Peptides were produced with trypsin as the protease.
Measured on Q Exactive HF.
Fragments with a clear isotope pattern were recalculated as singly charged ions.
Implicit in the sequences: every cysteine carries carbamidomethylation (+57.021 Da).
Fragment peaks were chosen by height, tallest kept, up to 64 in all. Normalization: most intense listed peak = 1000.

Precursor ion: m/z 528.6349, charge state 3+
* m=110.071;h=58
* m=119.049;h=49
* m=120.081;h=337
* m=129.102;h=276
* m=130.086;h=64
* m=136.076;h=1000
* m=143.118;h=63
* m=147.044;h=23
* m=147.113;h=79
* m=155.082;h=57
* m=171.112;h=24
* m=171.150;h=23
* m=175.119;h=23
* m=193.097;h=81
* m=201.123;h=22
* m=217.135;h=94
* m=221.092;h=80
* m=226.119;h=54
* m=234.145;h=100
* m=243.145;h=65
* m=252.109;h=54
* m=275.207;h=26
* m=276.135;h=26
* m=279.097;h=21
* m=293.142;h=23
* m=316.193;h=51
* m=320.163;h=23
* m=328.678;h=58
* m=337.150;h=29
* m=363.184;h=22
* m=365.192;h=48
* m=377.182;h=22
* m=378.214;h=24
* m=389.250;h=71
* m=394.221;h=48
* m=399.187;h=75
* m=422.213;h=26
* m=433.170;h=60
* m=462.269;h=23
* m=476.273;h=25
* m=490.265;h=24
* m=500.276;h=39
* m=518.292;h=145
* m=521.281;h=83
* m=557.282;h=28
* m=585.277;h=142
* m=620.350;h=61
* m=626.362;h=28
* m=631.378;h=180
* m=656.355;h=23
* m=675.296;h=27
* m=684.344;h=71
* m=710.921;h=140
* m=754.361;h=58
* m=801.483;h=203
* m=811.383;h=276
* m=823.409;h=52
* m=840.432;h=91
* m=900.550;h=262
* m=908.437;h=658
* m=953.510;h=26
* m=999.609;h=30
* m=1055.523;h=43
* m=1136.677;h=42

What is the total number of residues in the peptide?
Number of residues: 14.

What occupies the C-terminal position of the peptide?
Residue: lysine (K).

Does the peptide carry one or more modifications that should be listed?
No modifications to list.

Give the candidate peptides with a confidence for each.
{"YGLNHVVGLIENKK": 0.99}

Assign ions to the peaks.
y1 at 147.113, y2 at 275.207, y3 at 389.250, y4 at 518.292, y5 at 631.378, y5++ at 316.193, y7 at 801.483, y8 at 900.550, y10 at 1136.677, y13++ at 710.921, b2 at 221.092, b5 at 585.277, b5++ at 293.142, b6 at 684.344, b8 at 840.432, b9 at 953.510, y1-H2O at 129.102, y1-NH3 at 130.086, b8-NH3 at 823.409, a2 at 193.097, a5 at 557.282, a6 at 656.355, GL-CO internal at 143.118, GL internal at 171.112, NK internal at 243.145, NH internal at 252.109, LNH internal at 365.192, GLNH internal at 422.213, imm(H) at 110.071, imm(Y) at 136.076

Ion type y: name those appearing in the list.
y1, y2, y3, y4, y5, y7, y8, y10 and y13.

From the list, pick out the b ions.
b2, b5, b6, b8 and b9.